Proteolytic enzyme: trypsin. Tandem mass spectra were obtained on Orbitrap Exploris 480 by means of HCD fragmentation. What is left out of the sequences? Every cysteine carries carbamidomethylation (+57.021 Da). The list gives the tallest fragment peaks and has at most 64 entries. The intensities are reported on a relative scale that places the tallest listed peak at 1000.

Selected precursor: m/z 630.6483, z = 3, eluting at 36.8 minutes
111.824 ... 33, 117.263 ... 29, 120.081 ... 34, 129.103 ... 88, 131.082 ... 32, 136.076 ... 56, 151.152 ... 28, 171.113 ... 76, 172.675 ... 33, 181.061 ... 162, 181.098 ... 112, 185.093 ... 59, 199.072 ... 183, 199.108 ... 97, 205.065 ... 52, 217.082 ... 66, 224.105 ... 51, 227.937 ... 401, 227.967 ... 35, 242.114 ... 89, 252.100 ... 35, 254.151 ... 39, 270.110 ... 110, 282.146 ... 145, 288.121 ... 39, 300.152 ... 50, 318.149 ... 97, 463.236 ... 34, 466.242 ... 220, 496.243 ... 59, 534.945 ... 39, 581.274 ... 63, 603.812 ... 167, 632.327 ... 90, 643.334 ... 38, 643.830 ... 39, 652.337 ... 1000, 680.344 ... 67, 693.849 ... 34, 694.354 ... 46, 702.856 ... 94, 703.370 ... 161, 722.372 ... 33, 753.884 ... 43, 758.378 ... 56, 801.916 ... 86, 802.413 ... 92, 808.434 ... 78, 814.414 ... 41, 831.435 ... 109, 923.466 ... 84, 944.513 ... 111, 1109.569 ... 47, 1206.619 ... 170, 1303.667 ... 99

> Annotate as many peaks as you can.
120.081 imm F, 171.113 int(PT-28), 181.098 int(PT-18), 185.093 int(PS), 199.072 b2-18, 199.108 int(PT), 217.082 b2, 270.110 b3-18, 282.146 int(PPS), 288.121 b3, 466.242 y4, 496.243 int(PPSVD), 534.945 y15^3, 581.274 y5, 603.812 y11^2, 643.334 y12-18^2, 643.830 y12-17^2, 652.337 y12^2, 680.344 y6, 693.849 y13-18^2, 694.354 y13-17^2, 702.856 y13^2, 801.916 y15^2, 802.413 y15^2 isotope, 808.434 y7, 923.466 y8, 1109.569 y10, 1206.619 y11, 1303.667 y12

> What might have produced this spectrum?
(ac)-SSAPTTPPSVDKVDGFSR
Reliability: confident, 99%